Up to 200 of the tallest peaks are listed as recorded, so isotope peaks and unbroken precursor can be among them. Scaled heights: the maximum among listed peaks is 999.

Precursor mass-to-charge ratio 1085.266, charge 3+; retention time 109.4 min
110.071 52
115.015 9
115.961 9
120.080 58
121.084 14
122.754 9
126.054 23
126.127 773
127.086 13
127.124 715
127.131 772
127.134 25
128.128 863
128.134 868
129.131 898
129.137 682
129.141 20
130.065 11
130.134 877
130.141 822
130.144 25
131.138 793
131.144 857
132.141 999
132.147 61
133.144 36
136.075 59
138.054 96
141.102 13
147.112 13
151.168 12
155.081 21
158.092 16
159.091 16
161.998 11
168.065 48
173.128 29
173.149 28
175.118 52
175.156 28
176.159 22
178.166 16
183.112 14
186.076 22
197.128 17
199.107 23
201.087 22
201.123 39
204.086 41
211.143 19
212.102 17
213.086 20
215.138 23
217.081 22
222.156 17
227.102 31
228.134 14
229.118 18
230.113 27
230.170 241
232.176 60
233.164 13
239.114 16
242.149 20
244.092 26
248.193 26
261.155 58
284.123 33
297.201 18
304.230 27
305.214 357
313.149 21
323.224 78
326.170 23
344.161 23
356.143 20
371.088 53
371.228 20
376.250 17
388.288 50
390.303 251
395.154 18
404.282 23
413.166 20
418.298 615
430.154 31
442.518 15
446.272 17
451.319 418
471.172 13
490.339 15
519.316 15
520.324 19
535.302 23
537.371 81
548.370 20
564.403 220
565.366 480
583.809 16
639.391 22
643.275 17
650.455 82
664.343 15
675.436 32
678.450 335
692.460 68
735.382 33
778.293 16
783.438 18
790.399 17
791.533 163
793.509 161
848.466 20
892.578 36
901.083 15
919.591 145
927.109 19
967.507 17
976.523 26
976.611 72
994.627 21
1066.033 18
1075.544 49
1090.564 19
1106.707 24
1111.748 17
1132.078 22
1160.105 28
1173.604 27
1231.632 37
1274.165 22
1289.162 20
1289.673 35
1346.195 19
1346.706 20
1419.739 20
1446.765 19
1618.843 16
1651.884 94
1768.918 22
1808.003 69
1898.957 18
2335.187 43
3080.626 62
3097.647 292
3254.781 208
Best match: (+304.21)-LFILQGPEEDREAESELTVTQLK(+304.21) (99%)
Chemical formula: C132[13C]14H239N31[15N]4O47
Monoisotopic mass: 3252.7739 Da
Matched intensity: 83%
Backbone bonds with an ion: 13 of 22
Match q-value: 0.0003
Protein match: Solute carrier family 4 (anion exchanger), member 1, adaptor protein (Slc4a1ap, E9PX68)
Taxon: Mus musculus
Observed mass: 3252.776 Da
Marked peaks:
120.080,imm. F
121.084,imm. F isotope
126.127,reporter ion
127.086,int GP-CO
127.124,reporter ion
127.131,reporter ion
127.134,reporter ion
128.128,reporter ion
128.134,reporter ion
129.131,reporter ion
129.137,reporter ion
129.141,reporter ion
130.134,reporter ion
130.141,reporter ion
130.144,reporter ion
131.138,reporter ion
131.144,reporter ion
132.141,reporter ion
132.147,reporter ion
133.144,reporter ion
155.081,int GP
173.128,int TV-CO
183.112,int TV-H2O
197.128,int LT-H2O
199.107,int PE-CO
201.087,int EA
201.123,int TV
212.102,int TQ-H2O
215.138,int LT
217.081,int ES
227.102,int PE
230.113,int TQ
242.149,int LQ
284.123,int GPE
305.214,cleaved tag
356.143,int PEE
390.303,a1+
413.166,int GPEE
418.298,b1+
451.319,y1+
471.172,int PEED
537.371,a2+
564.403,y2+
565.366,b2+
650.455,a3+
675.436,y3-NH3+
678.450,b3+
692.460,y3+
791.533,b4+
793.509,y4+
892.578,y5+
919.591,b5+
976.611,b6+
1066.033,b16-NH3++
1106.707,y7+
1446.765,b10+
1808.003,y13+
2335.187,y18+
Probable co-eluting peptide: (+304.21)-TEEALQLYNQIIK(+304.21) [z=2] - b2+ 535.302, b3+ 664.343, b4+ 735.382, b5+ 848.466, b6+ 976.523

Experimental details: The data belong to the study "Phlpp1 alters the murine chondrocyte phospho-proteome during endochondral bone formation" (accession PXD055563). Taxonomy: Mus musculus. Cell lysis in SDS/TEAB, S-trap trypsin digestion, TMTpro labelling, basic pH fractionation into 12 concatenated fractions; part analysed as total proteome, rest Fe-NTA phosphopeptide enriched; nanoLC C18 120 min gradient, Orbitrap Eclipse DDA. Experimental condition: material: chondrocytes; extract: total protein (unenriched); fraction: 09. Proteins were proteolysed with trypsin.